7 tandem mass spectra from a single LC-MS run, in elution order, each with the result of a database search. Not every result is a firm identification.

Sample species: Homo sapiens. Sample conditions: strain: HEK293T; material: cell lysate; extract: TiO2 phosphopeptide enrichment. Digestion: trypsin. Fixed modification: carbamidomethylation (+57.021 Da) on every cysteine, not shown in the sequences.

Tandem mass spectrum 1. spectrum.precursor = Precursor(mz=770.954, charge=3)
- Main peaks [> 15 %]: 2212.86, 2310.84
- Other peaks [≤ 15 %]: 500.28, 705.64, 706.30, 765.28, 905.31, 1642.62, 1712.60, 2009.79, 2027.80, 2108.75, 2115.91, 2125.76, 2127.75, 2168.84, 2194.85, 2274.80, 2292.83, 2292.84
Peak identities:
| m/z | ion |
|---|---|
| 1642.62 | y14 |
| 905.31 | y15(2+) |
| 765.28 | parent-NH3(3+) |
| 2310.84 | parent |
Sequence: ERDTS[+79.9663]PDKGELVS[+79.9663]DEEEDT
Reliability: 0.35
Other candidates: ERDTS[+79.9663]PDKGELVSDEEEDT[+79.9663], probability 0.15

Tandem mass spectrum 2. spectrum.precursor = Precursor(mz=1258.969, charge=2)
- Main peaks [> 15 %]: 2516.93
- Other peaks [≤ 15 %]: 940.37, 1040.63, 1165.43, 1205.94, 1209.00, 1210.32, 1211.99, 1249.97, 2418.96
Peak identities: none
Sequence: no confident match

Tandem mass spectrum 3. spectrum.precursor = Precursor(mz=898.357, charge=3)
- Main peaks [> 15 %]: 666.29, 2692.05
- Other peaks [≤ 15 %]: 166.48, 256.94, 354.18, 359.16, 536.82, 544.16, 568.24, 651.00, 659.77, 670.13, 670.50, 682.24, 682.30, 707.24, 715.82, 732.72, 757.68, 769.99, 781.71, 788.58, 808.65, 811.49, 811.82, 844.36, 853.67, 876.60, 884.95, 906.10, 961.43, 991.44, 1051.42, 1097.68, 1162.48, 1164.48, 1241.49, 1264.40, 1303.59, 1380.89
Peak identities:
| m/z | ion |
|---|---|
| 1162.48 | y10 |
| 991.44 | y18(2+) |
| 1264.40 | b12 |
| 682.24 | b13(2+) |
Sequence: GGGDEES[+79.9663]GEHTQVPADSPDSQEEQK
Reliability: 0.60

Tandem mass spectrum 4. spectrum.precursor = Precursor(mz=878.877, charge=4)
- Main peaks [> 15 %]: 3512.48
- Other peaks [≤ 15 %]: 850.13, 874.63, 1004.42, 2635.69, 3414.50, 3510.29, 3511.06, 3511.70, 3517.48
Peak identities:
| m/z | ion |
|---|---|
| 874.63 | parent-NH3(4+) |
| 3512.48 | parent |
Sequence: LGS[+79.9663]ASSSHGSIQESHKASRDPS[+79.9663]PIQDGNEDMK
Reliability: 0.05
Other candidates: LGSAS[+79.9663]SSHGSIQESHKASRDPS[+79.9663]PIQDGNEDMK, probability 0.05; LGSASS[+79.9663]SHGSIQESHKASRDPS[+79.9663]PIQDGNEDMK, probability 0.05; LGSASSS[+79.9663]HGSIQESHKASRDPS[+79.9663]PIQDGNEDMK, probability 0.05

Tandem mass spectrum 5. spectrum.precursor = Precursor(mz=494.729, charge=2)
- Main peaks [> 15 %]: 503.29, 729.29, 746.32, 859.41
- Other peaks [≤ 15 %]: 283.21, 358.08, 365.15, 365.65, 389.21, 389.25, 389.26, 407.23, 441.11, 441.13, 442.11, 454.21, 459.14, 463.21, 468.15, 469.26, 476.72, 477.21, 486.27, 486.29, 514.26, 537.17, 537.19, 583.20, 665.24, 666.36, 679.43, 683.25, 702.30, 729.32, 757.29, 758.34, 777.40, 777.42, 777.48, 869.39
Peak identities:
| m/z | ion |
|---|---|
| 389.25 | y3 |
| 503.29 | y4 |
| 746.32 | y5 |
| 859.41 | y6 |
| 486.27 | y4-NH3 |
| 729.29 | y5-NH3 |
| 365.15 | y5-NH3(2+) |
| 468.15 | b3-H2O |
| 683.25 | b5-H2O |
| 358.08 | internal-Y[+79.9663]N |
Sequence: ELY[+79.9663]NTIR
Reliability: 0.95
Monoisotopic mass: 987.4427 Da
Backbone bonds with an ion: 4 of 6

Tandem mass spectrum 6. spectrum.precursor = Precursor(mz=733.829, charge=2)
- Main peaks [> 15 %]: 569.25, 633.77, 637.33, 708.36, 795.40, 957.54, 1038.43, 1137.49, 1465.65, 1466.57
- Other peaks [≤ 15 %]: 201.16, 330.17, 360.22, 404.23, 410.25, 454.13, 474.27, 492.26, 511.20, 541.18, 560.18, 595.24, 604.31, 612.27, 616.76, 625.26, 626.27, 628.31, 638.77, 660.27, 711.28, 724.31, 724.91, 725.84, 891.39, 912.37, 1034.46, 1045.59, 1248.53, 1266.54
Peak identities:
| m/z | ion |
|---|---|
| 360.22 | y3 |
| 474.27 | y4 |
| 637.33 | y5 |
| 708.36 | y6 |
| 795.40 | y7 |
| 1038.43 | y8 |
| 1137.49 | y9 |
| 569.25 | y9(2+) |
| 1266.54 | y10 |
| 633.77 | y10(2+) |
| 330.17 | b3 |
| 511.20 | y8-NH3(2+) |
| 1248.53 | y10-H2O |
| 625.26 | y10-NH3(2+) |
Sequence: SIEVY[+79.9663]SAYNNVK
Reliability: 0.99
Monoisotopic mass: 1465.6490 Da
Backbone bonds with an ion: 8 of 11
Species: Homo sapiens

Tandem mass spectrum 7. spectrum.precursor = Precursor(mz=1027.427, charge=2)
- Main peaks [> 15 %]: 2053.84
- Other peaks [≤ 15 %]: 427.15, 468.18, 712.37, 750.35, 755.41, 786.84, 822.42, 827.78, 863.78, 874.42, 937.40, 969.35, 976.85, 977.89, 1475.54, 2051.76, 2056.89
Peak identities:
| m/z | ion |
|---|---|
| 937.40 | y9 |
| 874.42 | b7 |
| 2053.84 | parent |
Sequence: LPEIEEYY[+79.9663]DGNTSSNSR
Reliability: 0.50